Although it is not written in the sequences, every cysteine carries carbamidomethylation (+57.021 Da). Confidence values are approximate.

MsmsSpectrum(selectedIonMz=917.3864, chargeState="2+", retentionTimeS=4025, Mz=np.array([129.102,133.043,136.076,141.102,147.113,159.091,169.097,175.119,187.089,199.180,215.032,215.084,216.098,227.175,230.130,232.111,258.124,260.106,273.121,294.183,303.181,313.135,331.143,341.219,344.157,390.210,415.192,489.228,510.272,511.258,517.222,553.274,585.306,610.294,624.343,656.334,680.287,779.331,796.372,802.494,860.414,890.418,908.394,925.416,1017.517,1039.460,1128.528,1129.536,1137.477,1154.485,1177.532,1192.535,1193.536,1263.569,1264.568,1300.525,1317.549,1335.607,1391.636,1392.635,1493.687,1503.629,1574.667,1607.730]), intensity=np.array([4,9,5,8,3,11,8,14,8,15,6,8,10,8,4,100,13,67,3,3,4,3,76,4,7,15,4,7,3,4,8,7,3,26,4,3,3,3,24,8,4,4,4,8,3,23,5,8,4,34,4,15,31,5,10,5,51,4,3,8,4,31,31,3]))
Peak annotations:
y1 175.119
y2 303.181
y3 390.210
y4 553.274
y5 610.294
y6 796.372
y7 925.416
y8 1039.460
y9 1154.485
y10 1317.549
y11 1503.629
y12 1574.667
b2 260.106
b3 331.143
b4 517.222
b5 680.287
y10-NH3 1300.525
b3-H2O 313.135
a1 133.043
a2 232.111
a4 489.228
internal SQ 216.098
internal AW-CO 230.130
internal AW 258.124
imm Y 136.076
imm W 159.091
Best hit: CVAWYDNEWGYSQR
Posterior probability: 99%
Alternatives: none
PTMs: only the fixed ones | Theoretical neutral mass: 1832.7577 Da | Intensity explained: 71% | Cleavages seen: 12 of 13 | Protein: Glyceraldehyde-3-phosphate dehydrogenase (GAP, D7FSU9) | Taxon: Ectocarpus siliculosus | Observed mass: 1832.758 Da
Looks chimeric with: LINTGAAPEYM[Oxidation]AYQFK [z=2] - y1 147.113, b2 227.175, y2 294.183, b3 341.219, y4 585.306, y9 1192.535, y10 1263.569, y12 1391.636

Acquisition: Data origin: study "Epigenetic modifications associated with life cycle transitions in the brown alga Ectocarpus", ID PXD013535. Sample from Ectocarpus siliculosus. Sample conditions: strain: Ec32; material: histones from isolated nuclei; extract: acid-extracted histones, SDS-PAGE gel band, protease digest. Proteins were cut into peptides with trypsin. Spectra were acquired by HCD fragmentation; the instrument was Q Exactive HF-X.